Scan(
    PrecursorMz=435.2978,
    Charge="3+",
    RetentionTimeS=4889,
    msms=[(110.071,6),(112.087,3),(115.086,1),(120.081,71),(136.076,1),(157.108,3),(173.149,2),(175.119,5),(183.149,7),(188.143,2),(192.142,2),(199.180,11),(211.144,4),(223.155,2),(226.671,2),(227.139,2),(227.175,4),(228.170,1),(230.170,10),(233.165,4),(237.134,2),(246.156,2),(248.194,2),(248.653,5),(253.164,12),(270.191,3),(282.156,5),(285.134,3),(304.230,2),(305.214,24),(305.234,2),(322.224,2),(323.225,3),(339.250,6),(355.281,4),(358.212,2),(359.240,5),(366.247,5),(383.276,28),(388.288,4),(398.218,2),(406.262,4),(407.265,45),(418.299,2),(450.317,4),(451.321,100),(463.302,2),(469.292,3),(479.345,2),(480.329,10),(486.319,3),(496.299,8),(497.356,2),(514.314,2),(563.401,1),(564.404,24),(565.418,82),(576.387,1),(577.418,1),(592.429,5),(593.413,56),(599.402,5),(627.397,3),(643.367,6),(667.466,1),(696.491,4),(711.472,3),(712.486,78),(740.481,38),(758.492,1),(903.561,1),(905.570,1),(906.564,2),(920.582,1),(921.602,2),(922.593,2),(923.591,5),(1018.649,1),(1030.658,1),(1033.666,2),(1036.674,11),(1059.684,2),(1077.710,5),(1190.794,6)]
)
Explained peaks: y1 451.321; a5 565.418; a6 712.486; immonium F 120.081; b5 593.413; b6 740.481; b3 383.276; y2 564.404; whole tag 305.214; a2 199.180; b4 480.329; int. PI-CO 183.149; y7 1190.794; b3-NH3 366.247; y6 1077.710; int. PI 211.144; b2 227.175; a3 355.281; y3 711.472; int. IR 270.191; immonium R-NH3 112.087; b4-NH3 463.302; b3 2+ 192.142; int. PIF 358.212; y5 921.602; int. RPIF 514.314; b5-NH3 576.387
Possible identities:
1) IIRPIFLK[+304.2071], probability 50%
2) LLRPLFIK[+304.2071], probability 50%
These differ only by I and L, which have the same mass.
Observed mass: 1302.872 Da

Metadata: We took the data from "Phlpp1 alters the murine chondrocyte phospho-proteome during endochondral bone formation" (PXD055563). Taxon: Mus musculus. Experimental condition: material: chondrocytes; extract: total protein (unenriched); fraction: 03. Proteins were cut into peptides with trypsin. Data acquired on Orbitrap Fusion Lumos.